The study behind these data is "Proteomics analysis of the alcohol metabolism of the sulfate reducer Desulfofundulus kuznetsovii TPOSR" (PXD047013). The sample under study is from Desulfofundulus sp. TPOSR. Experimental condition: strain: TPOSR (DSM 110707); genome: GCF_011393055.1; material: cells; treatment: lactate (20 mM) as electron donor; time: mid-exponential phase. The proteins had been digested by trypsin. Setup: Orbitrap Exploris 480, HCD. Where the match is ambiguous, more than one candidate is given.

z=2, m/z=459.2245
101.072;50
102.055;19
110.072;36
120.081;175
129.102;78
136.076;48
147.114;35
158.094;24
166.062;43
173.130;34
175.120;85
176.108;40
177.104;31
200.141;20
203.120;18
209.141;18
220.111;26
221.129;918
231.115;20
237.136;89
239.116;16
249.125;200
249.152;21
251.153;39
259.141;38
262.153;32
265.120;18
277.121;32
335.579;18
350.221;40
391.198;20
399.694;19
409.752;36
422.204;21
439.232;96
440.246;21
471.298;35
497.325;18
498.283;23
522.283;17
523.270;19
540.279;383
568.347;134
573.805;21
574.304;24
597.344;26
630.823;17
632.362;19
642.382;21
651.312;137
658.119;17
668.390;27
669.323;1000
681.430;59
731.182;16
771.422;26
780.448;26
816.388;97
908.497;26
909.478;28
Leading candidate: TFETYTR
Est. probability: 99%
Not ruled out: none in contention
Mods: none
Elemental formula: C41H60N10O14
Bonds covered: 5 of 6
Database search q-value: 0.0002
Observed mass: 916.434 Da
Order taken from the database: Y5-T6
Ion assignments: 102.055 [immonium E] | 120.081 [immonium F] | 136.076 [immonium Y] | 158.094 [y1-NH3] | 175.120 [y1] | 221.129 [a2] | 231.115 [b2-H2O] | 249.125 [b2] | 259.141 [y2-NH3] | 265.120 [internal TY] | 277.121 [internal FE] | 399.694 [y6-H2O^2] | 422.204 [y3-NH3] | 439.232 [y3] | 540.279 [y4] | 651.312 [y5-H2O] | 669.323 [y5] | 816.388 [y6]